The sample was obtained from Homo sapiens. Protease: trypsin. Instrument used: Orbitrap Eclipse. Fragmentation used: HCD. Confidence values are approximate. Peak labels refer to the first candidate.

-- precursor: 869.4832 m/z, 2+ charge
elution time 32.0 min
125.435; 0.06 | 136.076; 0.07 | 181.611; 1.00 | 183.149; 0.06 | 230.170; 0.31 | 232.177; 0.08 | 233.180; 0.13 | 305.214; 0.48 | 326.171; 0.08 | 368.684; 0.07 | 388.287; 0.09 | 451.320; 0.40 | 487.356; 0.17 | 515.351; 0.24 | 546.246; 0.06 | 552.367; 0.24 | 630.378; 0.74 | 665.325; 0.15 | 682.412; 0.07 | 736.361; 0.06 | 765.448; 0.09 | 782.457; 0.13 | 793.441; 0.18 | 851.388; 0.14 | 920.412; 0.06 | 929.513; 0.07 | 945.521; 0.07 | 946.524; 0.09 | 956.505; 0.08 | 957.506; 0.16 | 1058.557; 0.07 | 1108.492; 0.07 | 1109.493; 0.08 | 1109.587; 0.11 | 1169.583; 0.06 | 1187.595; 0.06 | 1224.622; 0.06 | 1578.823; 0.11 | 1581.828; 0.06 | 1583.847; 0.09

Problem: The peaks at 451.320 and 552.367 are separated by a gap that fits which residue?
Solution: Observed 101.047, residue mass 101.048, matched to threonine (T).

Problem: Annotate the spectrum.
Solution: 451.32 = y1 +K(+304.21), 552.37 = y2 +T, 782.46 = y4 +TE, 945.52 = y5 +Y, 515.35 = b2 +(+304.21)-PI, 630.38 = b3 +D, 793.44 = b4 +Y, 956.51 = b5 +Y, 487.36 = a2, 765.45 = a4, 136.08 = imm. Y, 305.21 = whole tag

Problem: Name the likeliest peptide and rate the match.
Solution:
#1 (+304.21)-PIDYYTETK(+304.21) | 99%

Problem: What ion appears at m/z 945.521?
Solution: The m/z 945.521 peak is y5, meaning the last 5 residues (YTETK), charge 1+.